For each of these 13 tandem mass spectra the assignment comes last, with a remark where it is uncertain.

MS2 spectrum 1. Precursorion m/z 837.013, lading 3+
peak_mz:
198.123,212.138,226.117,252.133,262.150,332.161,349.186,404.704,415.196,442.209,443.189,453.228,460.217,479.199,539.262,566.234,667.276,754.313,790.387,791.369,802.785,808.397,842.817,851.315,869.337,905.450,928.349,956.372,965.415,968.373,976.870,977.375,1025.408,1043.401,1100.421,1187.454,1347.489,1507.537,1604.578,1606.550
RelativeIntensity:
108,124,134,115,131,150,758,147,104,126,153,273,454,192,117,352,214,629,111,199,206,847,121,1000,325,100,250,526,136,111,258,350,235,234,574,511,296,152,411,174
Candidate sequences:
- (+57.02)-APFSPPPGPPC(+57.02)C(+57.02)SGSSDSTSGC(+57.02)SR (confidence 0.45)
Explained peaks:
198.12: a2
226.12: b2
252.13: int(PPG)
262.15: y2
332.16: int(PFS)
349.19: int(PPPG)
442.21: b4-H2O
460.22: b4
479.20: y4
539.26: b5-H2O
566.23: y5
667.28: y6
754.31: y7
790.39: b8-H2O
802.79: y15 2+
808.40: b8
851.32: y16 2+
869.34: y8
905.45: b9
928.35: y18 2+
956.37: y9
968.37: y19-NH3 2+
976.87: y19 2+
977.38: y19 2+ iso1
1025.41: y20 2+
1043.40: y10
1100.42: y11
1187.45: y12
1347.49: y13
1604.58: y15

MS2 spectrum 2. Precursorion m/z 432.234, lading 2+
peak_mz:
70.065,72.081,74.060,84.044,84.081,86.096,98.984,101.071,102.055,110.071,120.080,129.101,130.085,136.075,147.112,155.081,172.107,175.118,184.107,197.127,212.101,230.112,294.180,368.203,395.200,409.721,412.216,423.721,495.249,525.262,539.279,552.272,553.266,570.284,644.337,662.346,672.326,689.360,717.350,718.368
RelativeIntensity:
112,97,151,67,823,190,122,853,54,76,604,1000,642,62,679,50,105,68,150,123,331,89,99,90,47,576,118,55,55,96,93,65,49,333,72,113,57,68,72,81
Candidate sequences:
- (+57.02)-GPLGTSFK (confidence 0.50)
Explained peaks:
70.07: Imm-P
74.06: Imm-T
84.08: Imm-K-NH3
86.10: Imm-L/I
120.08: Imm-F
129.10: y1-H2O
130.09: y1-NH3
147.11: y1
184.11: a2
212.10: b2
294.18: y2
423.72: p-NH3 2+
539.28: y5
552.27: b6-H2O
570.28: b6
689.36: a7
717.35: b7

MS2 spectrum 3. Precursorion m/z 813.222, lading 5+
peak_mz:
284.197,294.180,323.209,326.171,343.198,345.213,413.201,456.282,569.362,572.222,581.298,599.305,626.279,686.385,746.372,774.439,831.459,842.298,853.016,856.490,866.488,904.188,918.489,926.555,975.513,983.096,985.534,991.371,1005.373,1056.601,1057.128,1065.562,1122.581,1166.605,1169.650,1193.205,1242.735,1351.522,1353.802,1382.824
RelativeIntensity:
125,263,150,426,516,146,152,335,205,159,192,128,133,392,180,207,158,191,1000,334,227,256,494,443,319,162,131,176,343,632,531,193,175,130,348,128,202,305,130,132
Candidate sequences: not identified

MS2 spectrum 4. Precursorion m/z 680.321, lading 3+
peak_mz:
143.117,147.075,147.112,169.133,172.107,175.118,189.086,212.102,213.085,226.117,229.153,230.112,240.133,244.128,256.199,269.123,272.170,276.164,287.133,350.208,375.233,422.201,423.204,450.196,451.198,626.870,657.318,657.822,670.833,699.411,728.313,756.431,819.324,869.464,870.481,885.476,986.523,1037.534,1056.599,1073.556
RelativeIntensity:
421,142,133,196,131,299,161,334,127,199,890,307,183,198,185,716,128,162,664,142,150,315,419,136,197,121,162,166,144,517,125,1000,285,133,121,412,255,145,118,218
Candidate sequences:
- (+57.02)-AADKDTC(+57.02)FSTEGPNLVTR (confidence 0.50)
- AADK(+57.02)DTC(+57.02)FSTEGPNLVTR (confidence 0.10)
- AADKD(+57.02)TC(+57.02)FSTEGPNLVTR (confidence 0.05)
- AAD(+57.02)KDTC(+57.02)FSTEGPNLVTR (confidence 0.05)
Same sequence; the site is what is uncertain.
Explained peaks, assuming the first:
172.11: a2
175.12: y1
269.12: int(GPN)
276.16: y2
287.13: a3
350.21: y6 2+
375.23: y3
699.41: y6
756.43: y7
819.32: b7
885.48: y8
986.52: y9
1073.56: y10

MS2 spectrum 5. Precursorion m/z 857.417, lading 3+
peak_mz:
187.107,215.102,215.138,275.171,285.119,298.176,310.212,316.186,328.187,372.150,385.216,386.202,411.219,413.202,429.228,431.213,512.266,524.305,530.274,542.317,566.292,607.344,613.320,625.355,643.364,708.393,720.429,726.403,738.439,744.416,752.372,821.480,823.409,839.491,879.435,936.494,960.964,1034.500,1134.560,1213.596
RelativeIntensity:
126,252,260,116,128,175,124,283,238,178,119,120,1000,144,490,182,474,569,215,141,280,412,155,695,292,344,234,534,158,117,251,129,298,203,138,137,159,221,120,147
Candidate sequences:
- SSQSLLWSVN(-17.03)QKNYLSWYQQK (confidence 0.15)
- SSQSLLWSVNQKN(-17.03)YLSWYQQK (confidence 0.10)
- SSQSLLWSVNQ(-17.03)KNYLSWYQQK (confidence 0.10)
Same sequence; the site is what is uncertain.
Explained peaks, assuming the first:
275.17: y2
285.12: b3-H2O
372.15: b4-H2O
385.22: y3-H2O
386.20: y3-NH3
566.29: y4
752.37: y5
1034.50: y16 2+
1134.56: y18 2+
1213.60: b11

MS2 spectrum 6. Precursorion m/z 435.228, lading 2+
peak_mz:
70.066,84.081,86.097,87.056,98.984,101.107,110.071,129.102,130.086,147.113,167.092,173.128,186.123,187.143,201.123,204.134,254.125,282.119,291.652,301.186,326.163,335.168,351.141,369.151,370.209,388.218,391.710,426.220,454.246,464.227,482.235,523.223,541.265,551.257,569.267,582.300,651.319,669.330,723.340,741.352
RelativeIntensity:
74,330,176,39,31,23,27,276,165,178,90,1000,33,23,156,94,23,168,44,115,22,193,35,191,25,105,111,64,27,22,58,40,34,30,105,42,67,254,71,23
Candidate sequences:
- SLSH(+57.02)SPGK (confidence 0.90)
Explained peaks:
70.07: Imm-P
84.08: Imm-K-NH3
86.10: Imm-L/I
101.11: Imm-K
110.07: Imm-H
129.10: y1-H2O
130.09: y1-NH3
147.11: y1
173.13: a2
186.12: y2-H2O
201.12: b2
204.13: y2
254.13: int(SH(+57.02)-CO)
282.12: int(SH(+57.02))
291.65: y5 2+
301.19: y3
326.16: y6-H2O 2+
335.17: y6 2+
351.14: int(SH(+57.02)S-H2O)
369.15: int(SH(+57.02)S)
370.21: y4-H2O
388.22: y4
391.71: y7 2+
426.22: p-H2O 2+
464.23: b4-H2O
482.24: b4
551.26: b5-H2O
569.27: b5
582.30: y5
651.32: y6-H2O
669.33: y6
723.34: b7

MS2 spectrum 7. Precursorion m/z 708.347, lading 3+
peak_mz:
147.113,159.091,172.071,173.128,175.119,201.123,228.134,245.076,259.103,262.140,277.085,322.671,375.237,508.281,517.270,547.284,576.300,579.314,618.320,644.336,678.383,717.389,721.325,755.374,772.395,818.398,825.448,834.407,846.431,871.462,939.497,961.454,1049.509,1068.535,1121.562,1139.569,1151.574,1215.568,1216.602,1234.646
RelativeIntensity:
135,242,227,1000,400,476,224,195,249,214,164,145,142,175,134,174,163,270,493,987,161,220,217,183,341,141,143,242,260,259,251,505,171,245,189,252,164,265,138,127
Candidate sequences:
- (+57.02)-SNPVHEIQSLDEVTNLDR (confidence 0.65)
Explained peaks:
175.12: y1
259.10: b2
517.27: y4
618.32: y5
717.39: y6
721.33: b6
834.41: b7
846.43: y7
961.45: y8
1049.51: b9

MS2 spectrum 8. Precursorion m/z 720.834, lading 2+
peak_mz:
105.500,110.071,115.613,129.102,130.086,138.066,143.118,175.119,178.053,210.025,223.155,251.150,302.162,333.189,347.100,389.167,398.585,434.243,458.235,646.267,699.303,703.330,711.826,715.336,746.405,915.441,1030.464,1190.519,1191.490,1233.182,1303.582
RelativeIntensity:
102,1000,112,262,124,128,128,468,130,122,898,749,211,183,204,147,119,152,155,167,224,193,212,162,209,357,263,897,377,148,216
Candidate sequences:
- HLC(+57.02)N(+0.98)SIQEAPDR (confidence 0.99)
Explained peaks:
110.07: Imm-H
175.12: y1
223.16: a2
251.15: b2
458.24: y4
711.83: p-H2O 2+
715.34: y6
915.44: y8
1030.46: y9
1190.52: y10
1303.58: y11

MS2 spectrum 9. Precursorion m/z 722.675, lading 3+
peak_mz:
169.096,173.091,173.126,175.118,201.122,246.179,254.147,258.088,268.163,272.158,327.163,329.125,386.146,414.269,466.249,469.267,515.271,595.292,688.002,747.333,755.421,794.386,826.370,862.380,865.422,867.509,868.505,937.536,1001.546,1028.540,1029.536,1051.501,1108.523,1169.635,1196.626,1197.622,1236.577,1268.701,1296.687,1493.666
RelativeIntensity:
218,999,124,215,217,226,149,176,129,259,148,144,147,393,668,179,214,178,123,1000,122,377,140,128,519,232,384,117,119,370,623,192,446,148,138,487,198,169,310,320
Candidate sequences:
- TAVTAAGTPC(+57.02)QGWAAQEPH(+57.02)R (confidence 0.75)
Explained peaks:
173.09: b2
173.13: int(VT-CO)
175.12: y1
201.12: int(VT)
254.15: b3-H2O
258.09: int(PC(+57.02))
272.16: b3
327.16: int(AGTP)
386.15: int(PC(+57.02)Q)
466.25: y3
595.29: y4
747.33: y12 2+
794.39: y6
826.37: y14 2+
865.42: y7
1051.50: y8
1108.52: y9
1236.58: y10
1493.67: y12

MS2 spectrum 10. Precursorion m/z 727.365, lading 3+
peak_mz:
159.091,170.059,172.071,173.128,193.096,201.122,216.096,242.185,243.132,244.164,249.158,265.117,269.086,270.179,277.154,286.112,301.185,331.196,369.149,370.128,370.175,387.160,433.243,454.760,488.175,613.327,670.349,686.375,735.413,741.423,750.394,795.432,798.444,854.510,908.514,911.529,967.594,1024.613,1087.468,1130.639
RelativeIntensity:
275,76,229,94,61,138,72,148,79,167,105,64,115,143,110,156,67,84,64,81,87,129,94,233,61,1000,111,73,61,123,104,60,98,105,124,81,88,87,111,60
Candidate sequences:
- NGNTYLE(+57.02)WYLQKPGQSPK (confidence 0.20)
- NGNTYLEWYLQK(+57.02)PGQSPK (confidence 0.15)
Same sequence; the site is what is uncertain.
Explained peaks, assuming the first:
159.09: Imm-W
172.07: b2
216.10: int(NT)
244.16: y2
249.16: int(YL-CO)
265.12: int(TY)
269.09: b3-NH3
277.15: int(YL)
286.11: b3
331.20: y3
369.15: b4-H2O
387.16: b4
613.33: y6
741.42: y7

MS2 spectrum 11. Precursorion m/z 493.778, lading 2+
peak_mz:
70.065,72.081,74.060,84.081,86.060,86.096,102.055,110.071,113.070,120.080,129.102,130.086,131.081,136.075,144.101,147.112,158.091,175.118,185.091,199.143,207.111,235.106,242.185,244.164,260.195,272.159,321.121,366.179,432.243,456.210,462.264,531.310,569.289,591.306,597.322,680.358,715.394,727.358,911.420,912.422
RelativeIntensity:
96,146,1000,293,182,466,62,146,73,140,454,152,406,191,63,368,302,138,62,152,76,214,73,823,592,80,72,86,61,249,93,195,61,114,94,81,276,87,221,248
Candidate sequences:
- SAILE(+57.02)ATPK (confidence 0.30)
Explained peaks:
70.07: Imm-P
74.06: Imm-T
84.08: Imm-K-NH3
86.10: Imm-L/I
129.10: y1-H2O
130.09: y1-NH3
131.08: a2
147.11: y1
244.16: y2
272.16: b3
456.21: int(E(+57.02)ATP)
715.39: y6

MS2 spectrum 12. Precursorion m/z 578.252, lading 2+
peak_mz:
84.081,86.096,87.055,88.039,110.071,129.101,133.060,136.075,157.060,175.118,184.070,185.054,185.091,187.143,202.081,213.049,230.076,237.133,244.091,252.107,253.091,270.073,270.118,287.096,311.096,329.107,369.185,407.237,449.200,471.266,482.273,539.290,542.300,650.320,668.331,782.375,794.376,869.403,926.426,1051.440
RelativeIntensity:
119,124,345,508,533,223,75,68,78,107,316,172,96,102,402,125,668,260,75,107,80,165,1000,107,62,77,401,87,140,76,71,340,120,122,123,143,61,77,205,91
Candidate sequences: unknown

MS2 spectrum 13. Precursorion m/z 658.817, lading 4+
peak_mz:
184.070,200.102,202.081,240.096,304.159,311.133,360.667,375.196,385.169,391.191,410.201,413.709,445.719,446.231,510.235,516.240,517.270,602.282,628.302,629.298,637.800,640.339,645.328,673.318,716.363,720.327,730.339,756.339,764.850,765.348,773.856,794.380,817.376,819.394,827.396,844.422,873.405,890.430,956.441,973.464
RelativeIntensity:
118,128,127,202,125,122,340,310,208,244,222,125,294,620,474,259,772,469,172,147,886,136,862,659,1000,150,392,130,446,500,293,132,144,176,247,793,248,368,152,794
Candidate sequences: unknown

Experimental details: Digestion was done with trypsin. Instrument = Q Exactive; fragmentation = HCD.